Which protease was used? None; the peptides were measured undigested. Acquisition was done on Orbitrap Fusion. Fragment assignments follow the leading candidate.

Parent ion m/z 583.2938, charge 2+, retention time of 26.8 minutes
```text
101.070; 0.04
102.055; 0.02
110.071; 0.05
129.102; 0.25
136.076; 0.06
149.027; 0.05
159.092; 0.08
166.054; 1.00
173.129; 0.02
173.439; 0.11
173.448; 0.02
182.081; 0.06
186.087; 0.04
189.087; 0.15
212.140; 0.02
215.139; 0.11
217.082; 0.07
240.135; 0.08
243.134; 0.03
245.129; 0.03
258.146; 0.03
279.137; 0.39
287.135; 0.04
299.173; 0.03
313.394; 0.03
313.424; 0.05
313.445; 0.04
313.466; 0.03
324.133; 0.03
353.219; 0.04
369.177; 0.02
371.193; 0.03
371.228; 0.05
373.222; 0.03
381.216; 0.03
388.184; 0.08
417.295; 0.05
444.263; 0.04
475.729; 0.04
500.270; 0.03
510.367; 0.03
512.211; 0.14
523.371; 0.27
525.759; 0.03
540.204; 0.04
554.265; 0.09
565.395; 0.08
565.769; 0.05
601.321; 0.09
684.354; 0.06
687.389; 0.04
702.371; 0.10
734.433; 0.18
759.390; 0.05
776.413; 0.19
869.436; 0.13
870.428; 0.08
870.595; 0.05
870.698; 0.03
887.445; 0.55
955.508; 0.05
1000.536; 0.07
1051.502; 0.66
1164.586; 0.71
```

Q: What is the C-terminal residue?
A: M (methionine).

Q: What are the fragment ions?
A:
- 166.054: y1
- 279.137: y2
- 258.146: b2
- 371.228: b3
- 500.270: b4
- 601.321: b5
- 702.371: b6
- 759.390: b7
- 887.445: b8
- 1000.536: b9
- 215.139: y2-CH4SO
- 240.135: b2-H2O
- 353.219: b3-H2O
- 684.354: b6-H2O
- 371.193: b7-H2O 2+
- 869.436: b8-H2O
- 870.428: b8-NH3
- 287.135: int(TGQ)
- 299.173: int(GQI)
- 388.184: int(TTGQ)
- 101.070: immonium Q
- 102.055: immonium E

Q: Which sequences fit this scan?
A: KEIETTGQIM[+15.9949]
Match confidence: 0.99

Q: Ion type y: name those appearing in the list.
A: y1 and y2.